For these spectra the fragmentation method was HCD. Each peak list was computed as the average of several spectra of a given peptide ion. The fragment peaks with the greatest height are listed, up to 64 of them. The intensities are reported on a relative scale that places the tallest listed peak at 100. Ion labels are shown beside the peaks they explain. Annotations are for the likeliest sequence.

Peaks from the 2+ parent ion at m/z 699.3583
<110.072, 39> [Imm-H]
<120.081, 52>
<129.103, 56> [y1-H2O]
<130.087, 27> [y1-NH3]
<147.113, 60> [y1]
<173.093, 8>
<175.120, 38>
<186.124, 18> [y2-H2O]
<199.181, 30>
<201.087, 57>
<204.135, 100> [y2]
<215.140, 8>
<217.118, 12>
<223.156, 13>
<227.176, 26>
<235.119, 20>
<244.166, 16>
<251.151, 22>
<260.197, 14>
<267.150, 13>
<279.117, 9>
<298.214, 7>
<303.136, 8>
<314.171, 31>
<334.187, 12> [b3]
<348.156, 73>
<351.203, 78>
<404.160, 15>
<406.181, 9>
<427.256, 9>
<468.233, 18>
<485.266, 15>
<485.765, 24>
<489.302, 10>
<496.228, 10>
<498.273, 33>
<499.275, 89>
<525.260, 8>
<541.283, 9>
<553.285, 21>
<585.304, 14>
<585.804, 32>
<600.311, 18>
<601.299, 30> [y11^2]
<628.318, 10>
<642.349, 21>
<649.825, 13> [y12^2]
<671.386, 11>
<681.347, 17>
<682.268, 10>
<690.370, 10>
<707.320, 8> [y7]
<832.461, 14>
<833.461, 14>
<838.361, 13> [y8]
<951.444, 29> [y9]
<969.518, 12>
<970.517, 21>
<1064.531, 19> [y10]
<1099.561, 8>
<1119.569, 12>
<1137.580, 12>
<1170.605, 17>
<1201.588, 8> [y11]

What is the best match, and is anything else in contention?
VPHLLMSTAEDGK (99%)

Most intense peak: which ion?
The peak at m/z 204.135 is the ion y2, which here means the last 2 residues (GK), charge 1+.

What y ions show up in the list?
y1, y2, y7, y8, y9, y10, y11 and y12.

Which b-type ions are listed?
b3.